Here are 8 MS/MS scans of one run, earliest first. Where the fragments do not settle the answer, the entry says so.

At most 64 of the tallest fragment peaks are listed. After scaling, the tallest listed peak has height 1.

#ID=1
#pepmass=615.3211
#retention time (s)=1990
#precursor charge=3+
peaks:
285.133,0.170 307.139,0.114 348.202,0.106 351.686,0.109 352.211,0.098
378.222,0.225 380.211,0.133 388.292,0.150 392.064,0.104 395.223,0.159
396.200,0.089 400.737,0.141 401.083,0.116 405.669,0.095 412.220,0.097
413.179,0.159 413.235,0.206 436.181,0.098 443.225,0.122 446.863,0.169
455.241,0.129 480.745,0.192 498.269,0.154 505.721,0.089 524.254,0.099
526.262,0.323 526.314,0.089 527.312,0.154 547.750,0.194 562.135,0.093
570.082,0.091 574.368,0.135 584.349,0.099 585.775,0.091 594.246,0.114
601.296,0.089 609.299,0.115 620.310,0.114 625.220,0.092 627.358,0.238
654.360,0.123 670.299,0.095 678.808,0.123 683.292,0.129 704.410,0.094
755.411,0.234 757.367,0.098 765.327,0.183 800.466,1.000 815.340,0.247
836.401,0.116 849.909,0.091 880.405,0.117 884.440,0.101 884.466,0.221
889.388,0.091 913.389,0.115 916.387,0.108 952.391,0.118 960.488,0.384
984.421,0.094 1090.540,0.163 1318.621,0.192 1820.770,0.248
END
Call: KHFLTQEC[Carbamidomethyl]PEWLKK - high
Residues the ladder does not order: K1-F3, L12-K14
Labelled peaks:
352.21  y5^2
388.29  y3
395.22  b3-18
396.20  b3-17
400.74  y6^2
413.18  PEW internal
413.24  b3
480.75  y7^2
526.26  PEWL internal
526.31  b4
574.37  y4
609.30  y9^2
627.36  b5
654.36  PEWLK internal
755.41  b6
800.47  y6
849.91  y13-17^2
884.47  b7
960.49  y7
1318.62  y10

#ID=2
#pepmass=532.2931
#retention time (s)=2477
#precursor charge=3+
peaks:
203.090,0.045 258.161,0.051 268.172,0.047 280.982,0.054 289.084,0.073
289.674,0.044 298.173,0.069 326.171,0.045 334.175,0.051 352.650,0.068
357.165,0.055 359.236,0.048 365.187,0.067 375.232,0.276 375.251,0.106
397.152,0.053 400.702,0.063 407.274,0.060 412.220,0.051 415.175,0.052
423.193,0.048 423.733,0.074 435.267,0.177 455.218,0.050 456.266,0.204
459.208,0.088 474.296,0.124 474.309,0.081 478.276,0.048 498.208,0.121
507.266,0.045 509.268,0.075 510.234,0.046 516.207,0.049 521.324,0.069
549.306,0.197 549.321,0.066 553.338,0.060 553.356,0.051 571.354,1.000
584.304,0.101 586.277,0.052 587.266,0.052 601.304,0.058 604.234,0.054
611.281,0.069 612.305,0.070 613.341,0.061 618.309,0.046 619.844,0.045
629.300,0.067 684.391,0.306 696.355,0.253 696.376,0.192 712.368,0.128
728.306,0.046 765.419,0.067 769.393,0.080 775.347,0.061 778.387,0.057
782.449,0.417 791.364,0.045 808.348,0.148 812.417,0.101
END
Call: AILHNYTPNPVTVR - high
Residues the ladder does not order: A1-H4, P8-N9, T12-R14
Labelled peaks:
298.17  PVT internal
375.23  y3
407.27  a4
412.22  NPVT internal
435.27  b4
474.31  y4
478.28  ILHN internal
509.27  PNPVT internal
549.32  b5
553.34  y5-18
571.35  y5
712.37  b6
765.42  y7-17
782.45  y7

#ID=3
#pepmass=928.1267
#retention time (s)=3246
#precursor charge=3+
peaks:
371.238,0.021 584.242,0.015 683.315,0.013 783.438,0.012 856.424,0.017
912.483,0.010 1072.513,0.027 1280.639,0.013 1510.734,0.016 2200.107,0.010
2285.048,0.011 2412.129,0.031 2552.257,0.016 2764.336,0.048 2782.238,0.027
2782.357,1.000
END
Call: VMTDHVLC[Carbamidomethyl]KPVTETVC[Carbamidomethyl]ENGLQPVR - fairly high
Residues the ladder does not order: V1-M2, T3-H5, L7-V11, T12-E13, T14-V15, N18-Q21, P22-R24
Labelled peaks:
371.24  y3
584.24  b5
683.32  b6
783.44  y7
912.48  y8
1072.51  y9
1280.64  b11
1510.73  b13
2412.13  b21
2552.26  y22
2782.36  precursor

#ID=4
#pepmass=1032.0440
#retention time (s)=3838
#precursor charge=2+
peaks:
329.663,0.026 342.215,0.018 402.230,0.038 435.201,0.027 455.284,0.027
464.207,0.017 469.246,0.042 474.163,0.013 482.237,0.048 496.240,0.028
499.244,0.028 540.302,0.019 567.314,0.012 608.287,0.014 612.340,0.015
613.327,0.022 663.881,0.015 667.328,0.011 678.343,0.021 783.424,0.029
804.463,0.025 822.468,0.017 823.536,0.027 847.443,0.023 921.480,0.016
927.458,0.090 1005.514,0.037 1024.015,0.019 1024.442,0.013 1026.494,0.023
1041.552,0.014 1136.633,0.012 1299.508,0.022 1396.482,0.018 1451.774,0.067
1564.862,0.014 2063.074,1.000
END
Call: VNGVEIPISNLPYQHPTGK - fairly high
Residues the ladder does not order: V1-V4, P7-I8, S9-L11, P12-H15, P16-K19
Labelled peaks:
402.23  y4
499.24  b5
612.34  b6
804.46  b8-18
822.47  b8
847.44  y15^2
921.48  b17-18^2
927.46  y8
1136.63  b11
1451.77  y13
1564.86  y14
2063.07  precursor

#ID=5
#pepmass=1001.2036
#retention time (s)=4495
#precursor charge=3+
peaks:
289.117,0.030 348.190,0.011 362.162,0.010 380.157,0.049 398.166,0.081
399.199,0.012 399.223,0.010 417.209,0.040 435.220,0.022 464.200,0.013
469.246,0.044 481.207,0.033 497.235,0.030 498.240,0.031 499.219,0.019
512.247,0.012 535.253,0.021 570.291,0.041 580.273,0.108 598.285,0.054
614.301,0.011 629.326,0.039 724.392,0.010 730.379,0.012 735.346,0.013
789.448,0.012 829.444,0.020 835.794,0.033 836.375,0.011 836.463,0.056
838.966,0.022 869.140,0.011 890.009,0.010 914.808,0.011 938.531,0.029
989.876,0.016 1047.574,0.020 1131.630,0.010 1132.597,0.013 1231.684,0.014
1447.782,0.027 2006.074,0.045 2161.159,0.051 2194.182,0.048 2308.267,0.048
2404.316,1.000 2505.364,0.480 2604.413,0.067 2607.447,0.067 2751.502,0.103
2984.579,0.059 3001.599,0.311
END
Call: YSFVTPLTSMVVTKPLGENTDVLHKPK - fairly high
Residues the ladder does not order: Y1-S2, P6-L7, T8-S9, M10-V12, T13-K14, P15-K27
Labelled peaks:
348.19  FVT internal
380.16  b3-18
398.17  b3
399.22  PLTS internal
435.22  SFVT internal
497.24  b4
570.29  a5
580.27  b5-18
598.29  b5
629.33  PLTSMV internal
724.39  y13^2
838.97  y15^2
1447.78  y13
2006.07  y18
2194.18  y20
2404.32  y22
2505.36  y23
2604.41  y24
2751.50  y25
3001.60  precursor

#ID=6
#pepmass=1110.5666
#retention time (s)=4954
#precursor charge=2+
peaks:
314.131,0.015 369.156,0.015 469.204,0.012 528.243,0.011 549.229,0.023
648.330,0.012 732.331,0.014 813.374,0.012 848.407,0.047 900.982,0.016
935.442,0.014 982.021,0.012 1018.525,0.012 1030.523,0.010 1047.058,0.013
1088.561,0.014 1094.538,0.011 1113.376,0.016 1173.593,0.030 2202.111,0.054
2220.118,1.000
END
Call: EGAYQVTVSIGLDKIQHSFK - low
Labelled peaks:
549.23  b5
732.33  b7-17
848.41  b8
935.44  b9
982.02  y17^2
1030.52  b10-18

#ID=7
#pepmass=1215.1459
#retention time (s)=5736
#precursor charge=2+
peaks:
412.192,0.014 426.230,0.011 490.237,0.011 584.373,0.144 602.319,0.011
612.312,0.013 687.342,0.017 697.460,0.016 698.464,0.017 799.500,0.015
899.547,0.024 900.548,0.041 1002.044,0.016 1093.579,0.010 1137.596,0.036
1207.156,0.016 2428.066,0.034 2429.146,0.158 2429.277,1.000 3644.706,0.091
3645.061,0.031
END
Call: GLSWSIGGDENLTTVTTLPNILK - low
Labelled peaks:
584.37  y5
697.46  y6
899.55  y8

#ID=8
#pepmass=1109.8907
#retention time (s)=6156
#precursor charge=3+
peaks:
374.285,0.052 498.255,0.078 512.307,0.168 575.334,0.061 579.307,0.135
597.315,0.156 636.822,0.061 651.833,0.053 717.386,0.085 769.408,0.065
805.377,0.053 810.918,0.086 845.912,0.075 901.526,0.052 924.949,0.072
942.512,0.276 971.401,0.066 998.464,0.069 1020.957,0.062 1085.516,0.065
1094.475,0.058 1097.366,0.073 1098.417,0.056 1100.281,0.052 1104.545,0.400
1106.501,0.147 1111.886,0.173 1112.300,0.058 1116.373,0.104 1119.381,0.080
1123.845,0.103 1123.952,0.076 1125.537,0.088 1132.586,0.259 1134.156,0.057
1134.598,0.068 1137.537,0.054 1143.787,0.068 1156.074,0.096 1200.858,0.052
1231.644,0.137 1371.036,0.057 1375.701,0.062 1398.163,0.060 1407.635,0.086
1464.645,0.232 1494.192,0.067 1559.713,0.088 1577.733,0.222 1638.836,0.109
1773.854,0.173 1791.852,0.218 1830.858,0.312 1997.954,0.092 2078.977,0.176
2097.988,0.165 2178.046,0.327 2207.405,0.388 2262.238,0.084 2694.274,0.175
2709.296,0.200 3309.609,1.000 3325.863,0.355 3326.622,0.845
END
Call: DKDSDASM[Oxidation]SILDIGLLTGFTVNTNDLDLLSK - fairly high
Residues the ladder does not order: D1-I10, L11-I13, N22-L26, D27-K31
Labelled peaks:
575.33  y5
810.92  y15-17^2
845.91  b16^2
924.95  b18^2
998.46  b19^2
1132.59  y10
1231.64  y11
1375.70  y26-17^2
1407.64  b13
1464.65  b14
1559.71  b15-18
1577.73  b15
1773.85  b17-18
1791.85  b17
1830.86  b18-18
2078.98  b20-18
2178.05  b21-18
2262.24  y21

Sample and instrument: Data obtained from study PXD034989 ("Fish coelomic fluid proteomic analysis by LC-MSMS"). Proteins were cut into peptides with trypsin. Mass spectrometer used: timsTOF Pro.